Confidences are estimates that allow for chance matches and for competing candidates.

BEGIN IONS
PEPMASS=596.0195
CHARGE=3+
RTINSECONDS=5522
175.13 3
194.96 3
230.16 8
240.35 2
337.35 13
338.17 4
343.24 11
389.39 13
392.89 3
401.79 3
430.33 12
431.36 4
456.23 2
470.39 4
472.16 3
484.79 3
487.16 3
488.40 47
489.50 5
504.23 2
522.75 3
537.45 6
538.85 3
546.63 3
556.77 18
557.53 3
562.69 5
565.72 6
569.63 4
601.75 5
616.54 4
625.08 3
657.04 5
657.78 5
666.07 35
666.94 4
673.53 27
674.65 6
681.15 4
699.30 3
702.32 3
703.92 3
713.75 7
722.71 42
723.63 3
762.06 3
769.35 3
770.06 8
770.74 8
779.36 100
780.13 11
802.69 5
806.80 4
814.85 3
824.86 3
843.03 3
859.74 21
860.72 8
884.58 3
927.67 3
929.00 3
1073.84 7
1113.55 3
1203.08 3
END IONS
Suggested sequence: TQLLKETIGEGKVTLR, very strong, 99%
Formula: C78H140N22O25
Monoisotopic mass: 1785.0360 Da
Precursor error: +0.4 ppm
Explained intensity: 71%
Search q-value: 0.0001
Protein match: Myelin-oligodendrocyte glycoprotein (MOG, P55803)
Species: Bos taurus
Order taken from the database: T1-Q2, K5-E6, T14-L15
Annotated peaks: 175.13 y1, 230.16 b2, 337.35 y6(2+), 343.24 b3, 389.39 y3, 430.33 y8(2+), 470.39 y4-H2O, 487.16 y9(2+), 488.40 y4, 489.50 y4 13C, 537.45 y10(2+), 616.54 y5, 666.07 y12(2+), 673.53 y6, 674.65 y6 13C, 722.71 y13(2+), 770.06 y14-H2O(2+), 779.36 y14(2+), 802.69 y7, 806.80 b15(2+), 859.74 y8, 860.72 y8 13C, 927.67 b8, 1073.84 y10

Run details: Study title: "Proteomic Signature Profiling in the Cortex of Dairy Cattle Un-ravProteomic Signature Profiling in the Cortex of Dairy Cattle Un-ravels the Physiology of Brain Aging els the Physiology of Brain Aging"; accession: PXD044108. Species sampled: Bos taurus. Sample details: material: brain cortex; health: healthy; treatment: adult (7-12 years). Proteins were subjected to digestion with trypsin. Spectra were recorded on LTQ Orbitrap using CID fragmentation. Fragment tolerance: 0.5 m/z.